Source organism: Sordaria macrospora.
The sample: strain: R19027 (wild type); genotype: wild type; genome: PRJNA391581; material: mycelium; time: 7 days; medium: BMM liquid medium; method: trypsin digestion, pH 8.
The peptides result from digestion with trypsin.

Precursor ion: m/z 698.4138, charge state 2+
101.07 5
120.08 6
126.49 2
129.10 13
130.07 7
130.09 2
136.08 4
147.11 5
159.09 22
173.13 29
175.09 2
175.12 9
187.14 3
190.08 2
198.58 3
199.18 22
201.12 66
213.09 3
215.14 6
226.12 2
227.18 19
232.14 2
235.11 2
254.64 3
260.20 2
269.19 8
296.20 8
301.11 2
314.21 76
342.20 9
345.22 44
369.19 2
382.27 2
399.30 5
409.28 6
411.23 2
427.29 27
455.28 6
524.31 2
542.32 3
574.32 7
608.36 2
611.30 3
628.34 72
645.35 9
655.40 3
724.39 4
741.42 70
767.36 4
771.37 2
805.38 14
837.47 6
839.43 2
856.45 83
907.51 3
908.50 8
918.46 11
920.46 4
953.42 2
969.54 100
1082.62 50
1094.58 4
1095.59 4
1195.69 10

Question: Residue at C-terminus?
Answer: The residue is arginine (R).

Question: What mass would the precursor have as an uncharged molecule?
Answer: M = (m/z − 1.00728) × 2 = 1394.813 Da.

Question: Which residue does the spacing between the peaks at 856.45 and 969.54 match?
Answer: The difference is 113.09, which corresponds to leucine or isoleucine (L/I), residue mass 113.08.

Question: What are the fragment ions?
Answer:
175.12	y1 +R
345.22	y3 +GI
628.34	y6 +PAN[Deamidated]
741.42	y7 +L
856.45	y8 +D
969.54	y9 +I
1082.62	y10 +I
201.12	b2 +SI
314.21	b3 +I
427.29	b4 +I
655.40	b6 +ID
839.43	y8-17
296.20	b3-18
409.28	b4-18
173.13	a2
399.30	a4
199.18	internal II-28
227.18	internal II
342.20	internal IID
455.28	internal IIID

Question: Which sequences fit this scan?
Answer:
#1 SIIIIDLPAN[Deamidated]GIR, firm

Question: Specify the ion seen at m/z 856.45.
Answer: m/z 856.45 is labelled y8, which refers to the last 8 residues (DLPANGIR), charge 1+.

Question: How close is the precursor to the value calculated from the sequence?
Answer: The error is -0.2 ppm, given a calculated m/z of 698.4139.

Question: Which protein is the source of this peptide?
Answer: Uncharacterized protein (SMACR_00206, A0A8S9A4A3), residues 62 to 74.